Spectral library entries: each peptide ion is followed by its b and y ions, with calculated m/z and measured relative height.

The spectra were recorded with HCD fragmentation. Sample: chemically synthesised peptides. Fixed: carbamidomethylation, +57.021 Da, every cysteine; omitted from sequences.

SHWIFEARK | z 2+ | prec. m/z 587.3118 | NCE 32
147.113:80 [y1]
225.098:1000 [b2]
374.251:110 [y3]
411.178:310 [b3]
503.294:30 [y4]
524.262:40 [b4]
543.796:80 [y8++]
650.362:210 [y5]
671.330:20 [b5]
763.446:270 [y6]
949.525:590 [y7]

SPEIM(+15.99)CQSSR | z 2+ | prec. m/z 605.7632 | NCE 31
175.119:70 [y1]
185.092:400 [b2]
262.151:90 [y2]
314.135:790 [b3]
349.183:250 [y3]
392.657:70 [y6++]
427.219:190 [b4]
449.199:60 [y7++]
477.242:160 [y4]
562.247:1000 [y9++]
574.254:170 [b5]
637.272:620 [y5]
784.308:880 [y6]
862.343:20 [b7]
897.392:580 [y7]
1026.434:410 [y8]
1036.407:20 [b9]

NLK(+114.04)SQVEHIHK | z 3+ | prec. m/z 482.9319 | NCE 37
147.113:480 [y1]
228.134:240 [b2]
267.661:100 [y4++]
284.172:1000 [y2]
381.716:80 [y6++]
397.256:290 [y3]
470.272:250 [b3]
489.262:260 [y8++]
534.315:480 [y4]
557.304:60 [b4]
582.312:150 [b9++]
610.331:140 [y9++]
663.357:460 [y5]
762.426:420 [y6]
890.484:130 [y7]
977.516:440 [y8]